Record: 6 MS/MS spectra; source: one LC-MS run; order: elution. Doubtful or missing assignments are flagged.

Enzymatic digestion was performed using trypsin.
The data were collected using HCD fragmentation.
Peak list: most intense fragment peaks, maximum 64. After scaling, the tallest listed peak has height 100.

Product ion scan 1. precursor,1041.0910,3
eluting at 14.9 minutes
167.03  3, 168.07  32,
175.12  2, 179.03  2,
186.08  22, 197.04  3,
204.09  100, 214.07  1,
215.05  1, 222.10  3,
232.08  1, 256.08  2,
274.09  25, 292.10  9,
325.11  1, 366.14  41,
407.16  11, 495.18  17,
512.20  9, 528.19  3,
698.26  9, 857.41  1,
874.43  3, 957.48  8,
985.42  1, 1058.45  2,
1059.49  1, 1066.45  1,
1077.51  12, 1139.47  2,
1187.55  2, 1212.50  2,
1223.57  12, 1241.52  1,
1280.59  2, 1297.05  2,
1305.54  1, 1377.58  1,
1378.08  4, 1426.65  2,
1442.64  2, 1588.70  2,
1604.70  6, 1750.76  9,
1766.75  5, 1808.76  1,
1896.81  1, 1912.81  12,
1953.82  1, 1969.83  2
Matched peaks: none
Proposed peptide: unknown

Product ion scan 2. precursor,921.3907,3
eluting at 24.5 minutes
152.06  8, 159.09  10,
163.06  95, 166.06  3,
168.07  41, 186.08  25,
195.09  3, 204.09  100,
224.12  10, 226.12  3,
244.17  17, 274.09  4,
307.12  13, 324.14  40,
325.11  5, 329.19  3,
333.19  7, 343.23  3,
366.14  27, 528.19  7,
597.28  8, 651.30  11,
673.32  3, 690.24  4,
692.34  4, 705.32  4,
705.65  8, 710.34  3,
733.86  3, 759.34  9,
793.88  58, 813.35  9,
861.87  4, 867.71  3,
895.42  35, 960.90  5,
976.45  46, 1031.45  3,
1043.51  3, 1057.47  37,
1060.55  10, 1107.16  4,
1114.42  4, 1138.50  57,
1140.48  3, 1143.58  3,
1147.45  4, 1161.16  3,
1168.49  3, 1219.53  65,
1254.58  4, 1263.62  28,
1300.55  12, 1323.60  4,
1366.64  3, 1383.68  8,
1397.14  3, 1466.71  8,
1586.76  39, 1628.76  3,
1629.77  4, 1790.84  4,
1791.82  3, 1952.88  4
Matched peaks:
* 333.19 = y2 +WK
* 1060.55 = y9
* 324.14 = b2 +WH
* 1043.51 = y9-17
* 168.07 = HexNAc-2H2O
* 186.08 = HexNAc-H2O
* 204.09 = HexNAc
* 366.14 = HexHexNAc
* 528.19 = Hex2HexNAc
* 597.28 = Y2^3
* 651.30 = Y3^3
* 692.34 = Y0^2
* 705.32 = Y4^3
* 759.34 = Y5^3
* 793.88 = Y1^2
* 895.42 = Y2^2
* 976.45 = Y3^2
* 1057.47 = Y4^2
* 1138.50 = Y5^2
* 1383.68 = Y0
* 1586.76 = Y1
* 226.12 = PQ internal
* 159.09 = immonium W
* 705.65 = Y4^3+i
Proposed peptide: WHPQNSTSIWK plus an N-glycan near 1378 Da; its composition is open - fairly high

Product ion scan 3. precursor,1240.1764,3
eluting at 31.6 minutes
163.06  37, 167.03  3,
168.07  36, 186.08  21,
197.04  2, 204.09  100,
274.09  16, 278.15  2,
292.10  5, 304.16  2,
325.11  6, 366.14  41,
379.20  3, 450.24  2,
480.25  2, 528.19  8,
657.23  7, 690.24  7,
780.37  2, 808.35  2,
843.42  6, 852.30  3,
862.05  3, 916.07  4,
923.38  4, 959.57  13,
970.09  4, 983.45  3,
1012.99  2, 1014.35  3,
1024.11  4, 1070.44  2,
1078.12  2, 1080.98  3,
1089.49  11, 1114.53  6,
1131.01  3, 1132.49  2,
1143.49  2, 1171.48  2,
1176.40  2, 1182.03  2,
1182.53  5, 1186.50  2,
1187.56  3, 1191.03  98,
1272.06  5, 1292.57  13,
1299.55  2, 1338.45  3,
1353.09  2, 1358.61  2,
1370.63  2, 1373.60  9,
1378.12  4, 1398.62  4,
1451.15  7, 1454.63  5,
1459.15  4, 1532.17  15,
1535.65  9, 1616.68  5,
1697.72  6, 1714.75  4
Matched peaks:
* 278.15 = y2 +MK
* 379.20 = y3 +T
* 480.25 = y4 +T
* 780.37 = y6 +WN
* 1370.63 = y11
* 1714.75 = y14 +SQE
* 808.35 = b7
* 923.38 = b8 +D
* 1070.44 = b9 +F
* 1171.48 = b10 +T
* 1299.55 = b11 +Q
* 1398.62 = b12 +V
* 1697.72 = y14-17
* 1143.49 = a10
* 168.07 = HexNAc-2H2O
* 186.08 = HexNAc-H2O
* 204.09 = HexNAc
* 366.14 = HexHexNAc
* 528.19 = Hex2HexNAc
* 862.05 = Y2^3
* 916.07 = Y3^3
* 970.09 = Y4^3
* 1024.11 = Y5^3
* 1089.49 = Y0^2
* 1191.03 = Y1^2
* 1292.57 = Y2^2
* 1373.60 = Y3^2
* 1454.63 = Y4^2
* 1535.65 = Y5^2
Proposed peptide: KDYGSQEDFTQVWNTTMK, glycosylated (about 1541 Da of glycan, composition uncertain) - fairly high

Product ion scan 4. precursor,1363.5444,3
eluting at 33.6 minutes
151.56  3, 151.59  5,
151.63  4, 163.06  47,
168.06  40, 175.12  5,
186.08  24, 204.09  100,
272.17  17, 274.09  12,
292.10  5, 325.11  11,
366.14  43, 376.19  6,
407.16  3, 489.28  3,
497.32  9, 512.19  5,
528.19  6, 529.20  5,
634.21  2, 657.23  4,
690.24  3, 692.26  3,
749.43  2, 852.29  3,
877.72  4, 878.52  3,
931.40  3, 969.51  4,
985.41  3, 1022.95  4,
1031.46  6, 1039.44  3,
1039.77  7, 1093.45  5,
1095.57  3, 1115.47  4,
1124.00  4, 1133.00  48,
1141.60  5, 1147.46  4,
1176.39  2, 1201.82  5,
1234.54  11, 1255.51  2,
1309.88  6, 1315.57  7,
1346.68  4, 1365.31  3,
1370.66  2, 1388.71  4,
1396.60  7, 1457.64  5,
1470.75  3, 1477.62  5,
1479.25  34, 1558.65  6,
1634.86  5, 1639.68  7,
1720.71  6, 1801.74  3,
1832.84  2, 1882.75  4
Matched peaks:
* 175.12 = y1 +R
* 376.19 = y4 +GGS
* 489.28 = y5 +I
* 749.43 = y7 +FI
* 969.51 = y9 +GY
* 1141.60 = y11 +TA
* 1370.66 = y13 +ND
* 529.20 = b4
* 692.26 = b5 +Y
* 168.06 = HexNAc-2H2O
* 186.08 = HexNAc-H2O
* 204.09 = HexNAc
* 366.14 = HexHexNAc
* 528.19 = Hex2HexNAc
* 931.40 = Y4^3
* 985.41 = Y5^3
* 1031.46 = Y0^2
* 1133.00 = Y1^2
* 1234.54 = Y2^2
* 1315.57 = Y3^2
* 1396.60 = Y4^2
* 1477.62 = Y5^2
Proposed peptide: EDFHYNDTAGYFIIGGSR with an N-glycan of about 2027 Da, composition not settled - fairly high

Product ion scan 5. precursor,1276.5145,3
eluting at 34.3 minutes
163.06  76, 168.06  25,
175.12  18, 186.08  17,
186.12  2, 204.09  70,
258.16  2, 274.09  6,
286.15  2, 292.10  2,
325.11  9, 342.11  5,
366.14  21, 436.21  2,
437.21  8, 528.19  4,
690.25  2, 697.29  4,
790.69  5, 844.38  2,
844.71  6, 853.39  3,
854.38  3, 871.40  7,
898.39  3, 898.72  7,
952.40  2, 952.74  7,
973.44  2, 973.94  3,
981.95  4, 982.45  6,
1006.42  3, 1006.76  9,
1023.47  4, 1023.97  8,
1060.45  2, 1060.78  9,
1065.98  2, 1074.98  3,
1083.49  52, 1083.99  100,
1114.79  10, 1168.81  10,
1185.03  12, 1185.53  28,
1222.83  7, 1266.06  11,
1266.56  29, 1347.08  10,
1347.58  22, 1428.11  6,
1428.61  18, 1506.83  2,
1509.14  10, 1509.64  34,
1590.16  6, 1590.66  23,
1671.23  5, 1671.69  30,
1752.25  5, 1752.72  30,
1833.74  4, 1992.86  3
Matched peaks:
* 175.12 = y1 +R
* 437.21 = y3 +FD
* 871.40 = y6 +YRD
* 436.21 = y6^2
* 286.15 = b2 +VW
* 853.39 = y6-18
* 258.16 = a2
* 168.06 = HexNAc-2H2O
* 186.08 = HexNAc-H2O
* 204.09 = HexNAc
* 366.14 = HexHexNAc
* 528.19 = Hex2HexNAc
* 844.38 = Y3^3
* 898.39 = Y4^3
* 952.40 = Y5^3
* 981.95 = Y0^2
* 1083.49 = Y1^2
* 1185.03 = Y2^2
* 1266.06 = Y3^2
* 1347.08 = Y4^2
* 1428.11 = Y5^2
* 844.71 = Y3^3+i
* 898.72 = Y4^3+i
* 952.74 = Y5^3+i
* 982.45 = Y0^2+i
* 1083.99 = Y1^2+i
* 1185.53 = Y2^2+i
* 1266.56 = Y3^2+i
* 1347.58 = Y4^2+i
* 1428.61 = Y5^2+i
Proposed peptide: VWNSTFIEDYRDFDR, glycosylated (about 1865 Da of glycan, composition uncertain) - fairly high

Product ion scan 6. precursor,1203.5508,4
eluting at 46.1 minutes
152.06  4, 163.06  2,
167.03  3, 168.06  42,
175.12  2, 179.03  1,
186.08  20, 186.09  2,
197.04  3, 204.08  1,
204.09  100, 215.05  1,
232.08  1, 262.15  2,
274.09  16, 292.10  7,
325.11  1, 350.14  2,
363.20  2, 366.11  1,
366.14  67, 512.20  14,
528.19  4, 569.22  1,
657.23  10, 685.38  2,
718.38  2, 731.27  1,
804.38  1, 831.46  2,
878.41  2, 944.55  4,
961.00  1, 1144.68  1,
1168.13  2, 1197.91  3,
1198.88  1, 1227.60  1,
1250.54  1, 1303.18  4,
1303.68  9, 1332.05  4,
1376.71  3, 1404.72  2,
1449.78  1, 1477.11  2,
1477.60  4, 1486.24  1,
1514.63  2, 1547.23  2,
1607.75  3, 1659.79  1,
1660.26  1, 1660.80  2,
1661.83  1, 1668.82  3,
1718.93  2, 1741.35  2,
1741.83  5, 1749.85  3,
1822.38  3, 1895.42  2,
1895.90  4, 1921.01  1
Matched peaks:
* 175.12 = y1 +R
* 262.15 = y2 +S
* 363.20 = y3 +T
* 718.38 = y6 +NQL
* 831.46 = y7 +L
* 944.55 = y8 +I
* 1144.68 = y10 +TV
* 1449.78 = y13 +GTF
* 685.38 = b6
* 168.06 = HexNAc-2H2O
* 186.08 = HexNAc-H2O
* 204.09 = HexNAc
* 274.09 = NeuAc-H2O
* 292.10 = NeuAc
* 366.14 = HexHexNAc
* 512.20 = HexHexNAcFuc
* 528.19 = Hex2HexNAc
* 657.23 = HexHexNAcNeuAc
* 1303.18 = Y1^2
* 1404.72 = Y2^2
* 1303.68 = Y1^2+i
Proposed peptide: LSLLEEPGNGTFTVILNQLTSR with an N-glycan of about 2409 Da, composition not settled - fairly high